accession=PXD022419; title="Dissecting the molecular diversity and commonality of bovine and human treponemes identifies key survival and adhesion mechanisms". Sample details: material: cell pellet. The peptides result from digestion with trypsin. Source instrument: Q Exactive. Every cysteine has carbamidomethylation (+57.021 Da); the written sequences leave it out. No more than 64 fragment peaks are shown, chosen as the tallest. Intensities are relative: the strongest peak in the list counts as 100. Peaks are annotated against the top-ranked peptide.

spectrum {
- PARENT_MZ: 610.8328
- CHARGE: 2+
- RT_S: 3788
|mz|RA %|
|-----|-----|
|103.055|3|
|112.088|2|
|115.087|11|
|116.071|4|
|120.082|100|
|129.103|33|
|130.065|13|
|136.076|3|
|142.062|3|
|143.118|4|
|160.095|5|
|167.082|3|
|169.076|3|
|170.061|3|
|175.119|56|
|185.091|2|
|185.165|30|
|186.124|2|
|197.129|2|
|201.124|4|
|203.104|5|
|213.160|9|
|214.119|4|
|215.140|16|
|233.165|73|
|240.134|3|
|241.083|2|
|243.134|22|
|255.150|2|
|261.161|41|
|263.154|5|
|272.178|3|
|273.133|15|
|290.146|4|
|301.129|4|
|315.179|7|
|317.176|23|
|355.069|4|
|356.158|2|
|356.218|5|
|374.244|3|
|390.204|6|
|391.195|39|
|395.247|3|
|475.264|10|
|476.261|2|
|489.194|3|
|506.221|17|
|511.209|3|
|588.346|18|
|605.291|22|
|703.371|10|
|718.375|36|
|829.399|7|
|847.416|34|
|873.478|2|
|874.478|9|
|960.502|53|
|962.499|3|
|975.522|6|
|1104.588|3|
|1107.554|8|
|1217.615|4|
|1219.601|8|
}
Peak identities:
y_1	175.119
y_2	290.146
y_3	391.195
y_4	506.221
y_5	605.291
y_6	718.375
y_7	847.416
y_8	960.502
b_2	261.161
b_3	374.244
y_4-NH3	489.194
y_7-H2O	829.399
a_2	233.165
internal LV-CO	185.165
internal LV	213.160
internal LE-CO	215.140
internal LE	243.134
internal LEL	356.218
internal FLE	390.204
R-NH3 immonium	112.088
F immonium	120.082
Matches:
1) LFLELVDTDR [0.99]
Error: +5.1 ppm
Matched intensity: 68%
Cleavages seen: 8 of 9
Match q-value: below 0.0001